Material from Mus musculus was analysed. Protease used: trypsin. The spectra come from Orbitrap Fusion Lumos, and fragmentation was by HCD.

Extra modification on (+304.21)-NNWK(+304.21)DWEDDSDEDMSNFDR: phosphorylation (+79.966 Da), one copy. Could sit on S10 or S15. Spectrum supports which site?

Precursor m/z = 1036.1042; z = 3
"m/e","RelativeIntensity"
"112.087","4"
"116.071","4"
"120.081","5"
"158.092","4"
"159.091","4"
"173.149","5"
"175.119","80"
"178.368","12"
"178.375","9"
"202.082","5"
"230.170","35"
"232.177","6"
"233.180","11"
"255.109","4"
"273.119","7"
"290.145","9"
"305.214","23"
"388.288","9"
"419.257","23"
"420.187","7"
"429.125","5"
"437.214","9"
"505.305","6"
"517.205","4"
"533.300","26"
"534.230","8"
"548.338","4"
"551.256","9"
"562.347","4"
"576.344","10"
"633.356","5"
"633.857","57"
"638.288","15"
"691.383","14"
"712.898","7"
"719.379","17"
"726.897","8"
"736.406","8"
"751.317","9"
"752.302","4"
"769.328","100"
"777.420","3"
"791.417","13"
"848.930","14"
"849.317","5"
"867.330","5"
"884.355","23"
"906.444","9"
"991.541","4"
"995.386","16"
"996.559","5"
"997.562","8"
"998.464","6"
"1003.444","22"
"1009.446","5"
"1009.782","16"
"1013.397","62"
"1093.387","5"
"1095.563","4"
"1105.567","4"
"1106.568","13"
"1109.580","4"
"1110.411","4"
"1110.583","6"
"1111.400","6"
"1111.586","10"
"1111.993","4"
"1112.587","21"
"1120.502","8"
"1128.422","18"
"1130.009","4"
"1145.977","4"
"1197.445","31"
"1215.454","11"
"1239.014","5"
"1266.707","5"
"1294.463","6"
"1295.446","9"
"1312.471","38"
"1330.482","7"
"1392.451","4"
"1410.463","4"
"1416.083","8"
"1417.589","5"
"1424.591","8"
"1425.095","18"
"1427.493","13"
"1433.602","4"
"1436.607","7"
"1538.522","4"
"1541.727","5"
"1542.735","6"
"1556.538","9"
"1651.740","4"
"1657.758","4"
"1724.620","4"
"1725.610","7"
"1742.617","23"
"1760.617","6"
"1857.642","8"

The position is S10, as in (+304.21)-NNWK(+304.21)DWEDDS(+79.97)DEDMSNFDR. y(6) at 769.328, y(7) at 884.355 and y(8) at 1013.397: consistent with S10, not with S15.

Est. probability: 0.99
Annotated peaks: 769.328 [y(6)]; 175.119 [y(1)]; 1013.397 [y(8)]; 633.857 [b(5)++]; 1312.471 [y(11)-H3PO4]; 1197.445 [y(10)-H3PO4]; 533.300 [b(2)]; 1742.617 [y(14)-H3PO4]; 884.355 [y(7)]; 419.257 [b(1)]; 305.214 [cleaved tag]; 1003.444 [p-H3PO4+++]; 1128.422 [y(9)]; 719.379 [b(3)]; 995.386 [y(8)-H2O]; 638.288 [y(5)]; 848.930 [b(8)++]; 691.383 [a(3)]; 1427.493 [y(12)-H3PO4]; 791.417 [b(7)++]; 576.344 [b(4)++]; 906.444 [b(9)++]; 1556.538 [y(13)-H3PO4]; 551.256 [y(4)]; 437.214 [y(3)]; 290.145 [y(2)]; 751.317 [y(6)-H2O]; 1857.642 [y(15)-H3PO4]; 1120.502 [b(13)-H3PO4++]; 726.897 [b(6)++]; 534.230 [y(4)-NH3]; 273.119 [y(2)-NH3]; 420.187 [y(3)-NH3]; 505.305 [a(2)]; 998.464 [b(11)-H3PO4++]; 1111.400 [y(9)-NH3]; 120.081 [imm(F)]; 202.082 [int SN]; 867.330 [y(7)-NH3]; 1266.707 [b(5)]; 158.092 [y(1)-NH3]; 159.091 [imm(W)]; 752.302 [y(6)-NH3]; 548.338 [int K(+304.21)D]; 1110.411 [y(9)-H2O]; 1392.451 [y(11)-H2O]; 112.087 [imm(R-NH3)]